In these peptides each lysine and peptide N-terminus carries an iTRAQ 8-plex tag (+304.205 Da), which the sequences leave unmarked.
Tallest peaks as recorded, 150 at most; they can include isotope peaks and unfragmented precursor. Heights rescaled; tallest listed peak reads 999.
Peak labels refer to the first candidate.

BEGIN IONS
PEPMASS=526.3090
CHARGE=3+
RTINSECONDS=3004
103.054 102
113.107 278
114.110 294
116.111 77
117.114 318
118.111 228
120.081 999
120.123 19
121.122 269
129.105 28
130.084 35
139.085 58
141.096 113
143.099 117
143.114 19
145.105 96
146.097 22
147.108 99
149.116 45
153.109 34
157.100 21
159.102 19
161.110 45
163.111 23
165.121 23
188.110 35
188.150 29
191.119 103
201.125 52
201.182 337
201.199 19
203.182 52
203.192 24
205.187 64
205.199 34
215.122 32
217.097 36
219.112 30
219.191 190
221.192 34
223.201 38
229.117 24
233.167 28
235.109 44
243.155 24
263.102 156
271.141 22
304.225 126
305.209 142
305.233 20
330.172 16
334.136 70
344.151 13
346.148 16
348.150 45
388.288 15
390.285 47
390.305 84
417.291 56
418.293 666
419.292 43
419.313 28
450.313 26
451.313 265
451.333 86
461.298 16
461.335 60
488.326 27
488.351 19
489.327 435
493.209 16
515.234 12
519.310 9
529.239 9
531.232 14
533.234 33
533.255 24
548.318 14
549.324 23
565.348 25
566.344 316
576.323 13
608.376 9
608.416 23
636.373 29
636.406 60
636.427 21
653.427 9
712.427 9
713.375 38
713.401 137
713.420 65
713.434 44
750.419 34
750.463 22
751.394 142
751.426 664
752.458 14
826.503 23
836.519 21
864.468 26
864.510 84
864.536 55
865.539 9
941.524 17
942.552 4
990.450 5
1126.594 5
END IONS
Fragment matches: 113.107 -> reporter ion; 114.110 -> reporter ion; 116.111 -> reporter ion; 117.114 -> reporter ion; 118.111 -> reporter ion; 121.122 -> reporter ion; 191.119 -> internal AF-CO; 201.125 -> internal DI-CO; 219.112 -> internal AF; 229.117 -> internal DI; 235.109 -> internal FD-CO; 263.102 -> internal FD; 305.209 -> whole tag; 334.136 -> internal AFD; 390.305 -> a1; 418.293 -> b1; 419.292 -> b1 13C; 451.313 -> y1; 461.335 -> a2; 489.327 -> b2; 548.318 -> y2-H2O; 549.324 -> y2-NH3; 566.344 -> y2; 608.416 -> a3; 636.406 -> b3; 713.420 -> y3; 751.426 -> b4; 826.503 -> y4; 836.519 -> a5; 864.510 -> b5; 941.524 -> y5; 1126.594 -> b7
Shortlist: {"IAFDIFDK": "very strong, 99%"}
PTMs: only the fixed ones
Precursor mass error: -4.5 ppm
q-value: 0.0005
Measured neutral mass: 1575.905 Da

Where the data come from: Organism of origin: Thermococcus eurythermalis. Experimental condition: strain: A501; material: cells; medium: Thermococcales rich medium; time: mid-exponential phase; mixed conditions: pH 4, pH 7 (control), pH 9; genome: CP008887-CP008888. Cleavage enzyme: trypsin. Run on TripleTOF 5600.